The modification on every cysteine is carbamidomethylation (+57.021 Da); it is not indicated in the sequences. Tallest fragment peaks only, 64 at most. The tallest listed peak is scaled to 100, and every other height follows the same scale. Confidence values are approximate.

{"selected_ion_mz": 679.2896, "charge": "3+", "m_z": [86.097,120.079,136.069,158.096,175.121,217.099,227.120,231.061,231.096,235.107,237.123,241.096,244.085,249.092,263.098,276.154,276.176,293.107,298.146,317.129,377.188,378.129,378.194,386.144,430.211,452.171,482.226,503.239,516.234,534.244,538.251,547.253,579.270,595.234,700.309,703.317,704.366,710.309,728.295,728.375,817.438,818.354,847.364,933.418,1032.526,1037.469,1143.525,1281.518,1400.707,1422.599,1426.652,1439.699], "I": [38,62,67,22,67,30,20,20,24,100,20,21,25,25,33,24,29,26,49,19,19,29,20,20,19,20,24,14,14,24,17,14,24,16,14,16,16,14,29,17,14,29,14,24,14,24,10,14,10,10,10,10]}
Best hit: DFDDVYFSNDNGLEETR 90%
Molecular formula: C87H122N22O35 | Calculated monoisotopic mass: 2034.8443 Da | Explained intensity: 33% | Cleavages seen: 6 of 16 | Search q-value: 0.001 | Protein match: tRNA 5-methylaminomethyl-2-thiouridine biosynthesis bifunctional protein MnmC (mnmC, Q8XCQ7) | Protein's organism: Escherichia coli | Neutral mass: 2034.847 Da | Residues the ladder does not order: D1-F2, D4-N9, D10-N11, G12-L13, E14-T16
Fragment assignments:
ion	m/z
Imm-L/I	86.10
Imm-F	120.08
y1-NH3	158.10
y1	175.12
a2	235.11
b2	263.10
b3	378.13
y4-H2O	516.23
y4	534.24
y6	704.37
y8	933.42

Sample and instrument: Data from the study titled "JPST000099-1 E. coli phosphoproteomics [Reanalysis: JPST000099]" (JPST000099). Sampled organism(s): Escherichia coli. Sample details: extract: phosphopeptide enrichment. The protease used was trypsin. Mass spectrometer used: TripleTOF 5600.